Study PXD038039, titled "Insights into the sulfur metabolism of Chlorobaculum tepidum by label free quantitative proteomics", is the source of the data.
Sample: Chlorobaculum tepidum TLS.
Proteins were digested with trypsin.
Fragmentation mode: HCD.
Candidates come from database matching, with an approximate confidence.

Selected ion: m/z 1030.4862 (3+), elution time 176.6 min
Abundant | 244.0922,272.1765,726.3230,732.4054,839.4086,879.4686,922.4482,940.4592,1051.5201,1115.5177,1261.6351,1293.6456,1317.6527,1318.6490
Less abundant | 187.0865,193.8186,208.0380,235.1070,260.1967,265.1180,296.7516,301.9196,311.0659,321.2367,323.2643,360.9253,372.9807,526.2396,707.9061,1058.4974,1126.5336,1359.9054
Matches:
  GLSHMAELTWISNEYELGDFGM(ox)GGAFIK	0.90
Modifications: oxidation on M22
Precursor mass error: +1.9 ppm
Explained intensity: 49%
Backbone bonds with an ion: 8 of 27
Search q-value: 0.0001
Protein: Sulfide-quinone reductase, putative (CT0117, Q8KG51)
Protein positions: 198-225
Ions assigned: {"y(11)-CH4SO": 1051.5201, "b(9)": 940.4592, "b(9)-H2O": 922.4482, "y(11)": 1115.5177, "b(8)": 839.4086, "y(8)-CH4SO": 732.4054, "b(7)": 726.3230, "y(9)-CH4SO": 879.4686, "y(13)-CH4SO": 1293.6456, "b(10)": 1126.5336, "y(10)": 1058.4974, "y(2)": 260.1967, "b(5)": 526.2396}